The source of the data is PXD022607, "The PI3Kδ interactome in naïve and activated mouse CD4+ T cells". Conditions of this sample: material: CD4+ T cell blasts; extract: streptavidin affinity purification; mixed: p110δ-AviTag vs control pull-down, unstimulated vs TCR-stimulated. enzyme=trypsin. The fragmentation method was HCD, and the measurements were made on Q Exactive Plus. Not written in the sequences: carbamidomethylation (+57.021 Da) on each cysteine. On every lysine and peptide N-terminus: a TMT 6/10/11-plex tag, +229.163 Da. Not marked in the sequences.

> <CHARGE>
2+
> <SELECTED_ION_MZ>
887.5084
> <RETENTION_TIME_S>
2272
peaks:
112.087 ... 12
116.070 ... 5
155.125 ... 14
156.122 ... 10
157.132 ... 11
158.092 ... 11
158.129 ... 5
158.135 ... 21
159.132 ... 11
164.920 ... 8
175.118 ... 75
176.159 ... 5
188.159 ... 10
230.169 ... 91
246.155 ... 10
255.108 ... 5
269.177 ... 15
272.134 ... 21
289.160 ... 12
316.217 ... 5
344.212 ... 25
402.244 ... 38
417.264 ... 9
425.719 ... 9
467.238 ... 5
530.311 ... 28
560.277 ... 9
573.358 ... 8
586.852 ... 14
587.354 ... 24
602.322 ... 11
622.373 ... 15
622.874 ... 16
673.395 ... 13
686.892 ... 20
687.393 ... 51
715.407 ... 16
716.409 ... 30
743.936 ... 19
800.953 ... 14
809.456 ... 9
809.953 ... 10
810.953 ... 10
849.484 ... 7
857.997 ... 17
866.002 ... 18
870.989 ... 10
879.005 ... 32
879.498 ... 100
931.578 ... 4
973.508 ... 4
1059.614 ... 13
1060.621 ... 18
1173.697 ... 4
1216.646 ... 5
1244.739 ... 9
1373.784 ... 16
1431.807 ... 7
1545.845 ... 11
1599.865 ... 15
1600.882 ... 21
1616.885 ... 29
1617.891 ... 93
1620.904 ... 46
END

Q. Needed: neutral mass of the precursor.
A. By the relation M = (m/z − 1.00728) × 2, M is 1773.002 Da.

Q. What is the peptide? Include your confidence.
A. NTKQEIAEINR (confident)

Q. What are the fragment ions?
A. 112.087 is R-NH3 immonium | 158.092 is y1-NH3 | 175.118 is y1 | 230.169 is cleaved tag | 272.134 is y2-NH3 | 289.160 is y2 | 316.217 is a1 | 344.212 is b1 | 402.244 is y3 | 417.264 is a2 | 530.311 is b5^2 | 586.852 is b6^2 | 602.322 is y5 | 622.373 is b7^2 | 622.874 is b7^2 isotope | 686.892 is b8^2 | 715.407 is y6 | 716.409 is internal-TKQE | 879.005 is p-NH3^2 | 1059.614 is b5

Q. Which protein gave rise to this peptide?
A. Keratin, type II cytoskeletal 6A (Krt6a, P50446), residues 365 to 375 (not unique: other genes encoding it, 5).